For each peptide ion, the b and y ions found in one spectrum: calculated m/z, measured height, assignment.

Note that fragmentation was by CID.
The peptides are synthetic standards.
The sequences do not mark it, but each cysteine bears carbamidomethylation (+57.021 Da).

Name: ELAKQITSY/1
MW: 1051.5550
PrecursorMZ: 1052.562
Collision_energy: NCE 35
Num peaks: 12
314.171 2 b3
370.161 11 y3
442.266 11 b4
483.245 2 y4
570.325 37 b5
611.304 21 y5
683.409 100 b6
739.398 46 y6
784.456 64 b7
810.436 38 y7
871.488 88 b8
923.520 11 y8

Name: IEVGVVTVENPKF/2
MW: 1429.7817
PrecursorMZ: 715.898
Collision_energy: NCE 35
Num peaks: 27
243.134 16 b2
294.181 5 y2
342.202 9 b3
367.198 8 y6++
391.234 21 y3
399.224 10 b4
467.256 2 y8++
498.292 36 b5
505.277 36 y4
545.301 1 y10++
594.835 38 y11++
597.361 40 b6
633.359 9 b12++
634.320 44 y5
659.356 8 y12++
698.408 46 b7
733.388 23 y6
797.477 21 b8
834.436 76 y7
926.519 27 b9
933.504 100 y8
1032.572 12 y9
1040.562 22 b10
1089.594 36 y10
1137.615 2 b11
1188.662 36 y11
1265.710 1 b12

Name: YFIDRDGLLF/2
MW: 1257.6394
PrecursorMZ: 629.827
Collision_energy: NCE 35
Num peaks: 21
279.170 24 y2
311.139 28 b2
392.254 1 y3
424.223 4 b3
434.203 2 b7++
449.276 1 y4
474.761 6 y8++
490.745 32 b8++
539.250 5 b4
547.287 100 b9++
548.295 5 y9++
564.303 4 y5
695.351 11 b5
720.404 6 y6
810.378 5 b6
835.431 23 y7
867.400 4 b7
948.515 59 y8
980.484 84 b8
1093.568 36 b9
1095.583 2 y9

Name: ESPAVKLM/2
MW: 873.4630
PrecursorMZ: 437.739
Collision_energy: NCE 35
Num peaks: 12
150.058 3 y1
217.082 5 b2
263.142 2 y2
314.135 7 b3
329.701 64 y6++
363.213 2 b7++
391.237 100 y3
484.240 2 b5
490.306 4 y4
561.343 3 y5
658.396 14 y6
725.419 2 b7

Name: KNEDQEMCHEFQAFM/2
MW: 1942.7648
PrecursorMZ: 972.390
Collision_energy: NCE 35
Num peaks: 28
372.188 1 b3
487.215 9 b4
496.222 2 y4
615.273 2 b5
643.291 2 y5
651.248 4 b10++
724.782 7 b11++
744.316 5 b6
772.333 1 y6
788.811 22 b12++
824.330 46 b13++
851.321 2 y13++
875.356 12 b7
897.864 100 b14++
908.342 9 y14++
909.392 9 y7
1035.387 6 b8
1069.423 7 y8
1172.446 9 b9
1200.464 6 y9
1301.489 12 b10
1329.506 3 y10
1448.557 10 b11
1457.565 6 y11
1572.592 2 y12
1576.615 2 b12
1701.634 2 y13
1815.677 1 y14

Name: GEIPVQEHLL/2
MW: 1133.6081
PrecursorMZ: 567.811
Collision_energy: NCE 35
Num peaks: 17
187.071 6 b2
245.186 1 y2
300.155 19 b3
382.245 2 y3
397.208 2 b4
418.237 47 y7++
474.779 31 y8++
496.277 3 b5
502.264 9 b9++
511.287 6 y4
539.301 2 y9++
624.335 3 b6
639.346 5 y5
738.414 2 y6
753.378 1 b7
835.467 100 y7
948.551 3 y8

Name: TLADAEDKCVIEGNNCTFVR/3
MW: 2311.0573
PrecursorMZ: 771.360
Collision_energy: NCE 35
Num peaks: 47
274.187 14 y2
286.176 4 b3
398.692 2 y6++
401.203 6 b4
421.256 15 y3
422.706 7 b8++
455.714 4 y7++
472.240 7 b5
484.224 18 y8++
502.721 6 b9++
522.303 22 y4
548.746 23 y9++
552.255 15 b10++
601.283 11 b6
605.288 25 y10++
608.798 36 b11++
654.822 10 y11++
673.319 53 b12++
682.334 38 y5
701.830 30 b13++
716.310 11 b7
734.837 13 y12++
758.851 27 b14++
796.377 20 y6
798.885 7 y13++
815.872 36 b15++
844.405 6 b8
856.398 9 y14++
895.888 26 b16++
910.420 26 y7
920.919 16 y15++
946.412 18 b17++
956.438 16 y16++
967.441 71 y8
1004.435 12 b9
1013.951 16 y17++
1019.946 31 b18++
1049.470 100 y18++
1069.480 61 b19++
1096.484 44 y9
1103.504 45 b10
1106.012 5 y19++
1209.568 13 y10
1216.588 27 b11
1308.636 4 y11
1345.630 14 b12
1402.652 3 b13

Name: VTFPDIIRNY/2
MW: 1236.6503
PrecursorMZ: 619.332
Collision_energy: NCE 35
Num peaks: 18
201.123 3 b2
296.124 2 y2
348.192 2 b3
445.740 18 y7++
452.225 11 y3
471.774 2 b8++
519.274 100 y8++
528.795 5 b9++
560.271 2 b5
565.309 11 y4
569.798 2 y9++
673.356 4 b6
678.393 3 y5
786.440 4 b7
793.420 4 y6
890.473 73 y7
942.541 5 b8
1037.542 15 y8

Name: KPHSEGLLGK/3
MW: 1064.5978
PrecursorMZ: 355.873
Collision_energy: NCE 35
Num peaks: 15
147.113 11 y1
204.134 11 y2
225.627 6 b4++
226.155 44 b2
290.148 11 b5++
317.218 22 y3
318.659 6 b6++
352.203 6 y7++
363.214 6 b3
375.201 11 b7++
420.732 100 y8++
431.743 6 b8++
460.253 33 b9++
469.259 72 y9++
487.324 44 y5

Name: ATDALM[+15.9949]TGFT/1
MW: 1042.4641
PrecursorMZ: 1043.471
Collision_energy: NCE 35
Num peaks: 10
425.203 3 y4
472.240 3 b5
572.238 14 y5
619.276 25 b6
685.323 8 y6
720.323 15 b7
756.360 3 y7
777.345 17 b8
871.387 3 y8
924.413 100 b9